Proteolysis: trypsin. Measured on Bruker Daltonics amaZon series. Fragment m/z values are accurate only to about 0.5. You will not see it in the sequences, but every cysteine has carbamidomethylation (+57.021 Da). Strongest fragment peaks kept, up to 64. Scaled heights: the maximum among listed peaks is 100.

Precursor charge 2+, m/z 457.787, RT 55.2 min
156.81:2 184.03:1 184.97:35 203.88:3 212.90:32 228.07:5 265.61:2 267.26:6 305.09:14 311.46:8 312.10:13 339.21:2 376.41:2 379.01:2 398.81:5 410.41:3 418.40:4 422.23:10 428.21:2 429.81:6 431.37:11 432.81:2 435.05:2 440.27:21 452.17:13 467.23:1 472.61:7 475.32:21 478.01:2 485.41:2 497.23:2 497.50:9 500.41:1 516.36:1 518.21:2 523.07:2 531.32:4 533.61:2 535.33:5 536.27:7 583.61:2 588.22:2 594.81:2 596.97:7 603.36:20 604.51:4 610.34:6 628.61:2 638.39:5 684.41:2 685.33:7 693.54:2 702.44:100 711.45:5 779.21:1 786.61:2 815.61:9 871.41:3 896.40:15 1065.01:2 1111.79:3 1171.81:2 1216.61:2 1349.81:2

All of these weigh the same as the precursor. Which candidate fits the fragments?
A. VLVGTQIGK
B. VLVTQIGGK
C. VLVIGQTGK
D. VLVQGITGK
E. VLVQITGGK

Candidate D. Matched b and y ions stand at 7 for A, 7 for B, 10 for C, 13 for D and 9 for E.

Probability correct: 99%
Peak labels:
m/z 184.97: a2
m/z 212.90: b2
m/z 305.09: y3
m/z 312.10: b3
m/z 418.40: y4
m/z 422.23: b4-18
m/z 440.27: b4
m/z 475.32: y5
m/z 497.50: b5
m/z 603.36: y6
m/z 604.51: y6 M+1
m/z 610.34: b6
m/z 685.33: y7-17
m/z 693.54: b7-18
m/z 702.44: y7
m/z 711.45: b7
m/z 815.61: y8